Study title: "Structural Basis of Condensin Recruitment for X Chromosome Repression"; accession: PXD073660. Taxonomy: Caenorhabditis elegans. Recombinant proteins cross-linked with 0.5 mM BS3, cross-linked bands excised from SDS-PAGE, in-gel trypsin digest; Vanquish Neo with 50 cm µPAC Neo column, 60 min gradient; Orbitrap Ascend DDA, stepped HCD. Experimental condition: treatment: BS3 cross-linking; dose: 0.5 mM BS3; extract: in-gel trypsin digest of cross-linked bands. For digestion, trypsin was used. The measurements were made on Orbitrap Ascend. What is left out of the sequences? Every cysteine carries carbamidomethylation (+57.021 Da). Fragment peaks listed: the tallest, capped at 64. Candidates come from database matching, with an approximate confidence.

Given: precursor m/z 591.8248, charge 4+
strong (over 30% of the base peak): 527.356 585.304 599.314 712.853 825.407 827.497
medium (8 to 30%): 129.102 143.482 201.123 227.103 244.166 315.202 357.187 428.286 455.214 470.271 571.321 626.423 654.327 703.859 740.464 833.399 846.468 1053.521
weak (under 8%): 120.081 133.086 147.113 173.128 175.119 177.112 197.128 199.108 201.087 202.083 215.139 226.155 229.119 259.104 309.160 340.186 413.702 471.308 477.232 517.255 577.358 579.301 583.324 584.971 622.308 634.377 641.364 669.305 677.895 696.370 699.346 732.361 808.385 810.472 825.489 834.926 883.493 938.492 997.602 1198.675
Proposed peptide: RAEIEPEIDLSNGLSNVVIAPK
Chance of being right: 0.99
Modified residues: none; Chemical formula: C103H174N28O35; Monoisotopic mass: 2363.2696 Da; Precursor error: +0.2 ppm; Intensity explained: 69%; Bonds covered: 18 of 21; Source protein: Chromosome condensation protein dpy-27 (dpy-27, P48996); Observed mass: 2363.270 Da
Peaks accounted for: y1-H2O at 129.102 | y1 at 147.113 | internal LS-CO at 173.128 | internal EP-CO at 199.108 | internal AE at 201.087 | internal LS at 201.123 | internal SN at 202.083 | y2-H2O at 226.155 | internal EP at 227.103 | internal ID at 229.119 | y2 at 244.166 | internal SNG at 259.104 | y3 at 315.202 | internal IEP at 340.186 | b3 at 357.187 | y4 at 428.286 | internal PEID at 455.214 | b4 at 470.271 | y5 at 527.356 | a5 at 571.321 | b5 at 599.314 | y6 at 626.423 | b6 at 696.370 | b13^2 at 712.853 | y7 at 740.464 | b7-NH3 at 808.385 | y8-NH3 at 810.472 | b7 at 825.407 | y8 at 827.497 | y17^2 at 883.493 | b8 at 938.492 | y10 at 997.602 | b9 at 1053.521 | y12 at 1198.675